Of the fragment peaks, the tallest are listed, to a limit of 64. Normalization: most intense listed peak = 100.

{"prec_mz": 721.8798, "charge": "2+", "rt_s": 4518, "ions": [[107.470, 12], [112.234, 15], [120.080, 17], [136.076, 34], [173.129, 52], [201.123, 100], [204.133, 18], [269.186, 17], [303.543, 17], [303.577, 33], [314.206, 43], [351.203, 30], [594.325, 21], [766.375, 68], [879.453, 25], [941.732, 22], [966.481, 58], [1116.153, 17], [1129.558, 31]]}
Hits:
1. SILYSAGEFQ[Deamidated]KAK, probability 75%
Measured neutral mass: 1441.745 Da
Peaks accounted for: 120.080 imm. F | 136.076 imm. Y | 173.129 a2 | 201.123 b2 | 314.206 b3 | 879.453 y8 | 966.481 y9 | 1129.558 y10

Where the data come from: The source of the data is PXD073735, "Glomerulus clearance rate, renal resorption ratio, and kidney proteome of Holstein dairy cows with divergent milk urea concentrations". Material from Bos taurus was analysed. Recorded for this sample: strain: German Holstein; material: kidney cortex and medulla; medium: total mixed ration, 15% crude protein. Proteolysis was carried out with trypsin. Instrument used: Q Exactive HF.